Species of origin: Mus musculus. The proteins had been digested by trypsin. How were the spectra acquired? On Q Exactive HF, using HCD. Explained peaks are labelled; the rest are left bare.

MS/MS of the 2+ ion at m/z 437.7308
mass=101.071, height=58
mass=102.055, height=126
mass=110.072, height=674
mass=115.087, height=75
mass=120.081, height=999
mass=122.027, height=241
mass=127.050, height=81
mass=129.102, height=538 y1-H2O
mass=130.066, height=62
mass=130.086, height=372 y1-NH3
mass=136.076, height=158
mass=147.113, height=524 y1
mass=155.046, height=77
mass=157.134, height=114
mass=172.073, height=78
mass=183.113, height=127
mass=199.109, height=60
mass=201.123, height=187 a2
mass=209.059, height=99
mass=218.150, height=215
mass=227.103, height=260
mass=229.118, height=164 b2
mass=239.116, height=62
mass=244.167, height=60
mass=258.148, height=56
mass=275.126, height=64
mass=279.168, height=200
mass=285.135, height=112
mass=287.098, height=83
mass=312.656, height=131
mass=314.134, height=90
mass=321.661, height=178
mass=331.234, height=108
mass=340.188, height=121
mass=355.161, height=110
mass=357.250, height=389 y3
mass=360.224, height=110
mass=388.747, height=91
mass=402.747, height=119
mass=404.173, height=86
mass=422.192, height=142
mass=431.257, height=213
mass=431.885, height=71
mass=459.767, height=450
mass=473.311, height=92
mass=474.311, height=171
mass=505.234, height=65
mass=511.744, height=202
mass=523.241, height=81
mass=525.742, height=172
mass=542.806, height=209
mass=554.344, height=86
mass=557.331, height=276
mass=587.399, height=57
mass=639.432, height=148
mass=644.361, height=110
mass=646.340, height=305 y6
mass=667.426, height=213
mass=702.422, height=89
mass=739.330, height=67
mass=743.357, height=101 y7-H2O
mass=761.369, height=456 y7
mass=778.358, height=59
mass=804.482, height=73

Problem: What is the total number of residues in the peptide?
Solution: Length: 8 residues.

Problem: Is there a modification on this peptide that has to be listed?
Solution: Nope.

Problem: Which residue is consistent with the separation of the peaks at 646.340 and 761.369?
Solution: gap=115.029; residue=aspartate (D); residue mass=115.027

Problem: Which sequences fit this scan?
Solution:
- LDSSDPLK: 95%
Likely also present: FHHTFSPEIAK [z=3] - y2 218.150, b2 285.135, y3 331.234, b3 422.192, b4 523.241, y5 557.331, y6 644.361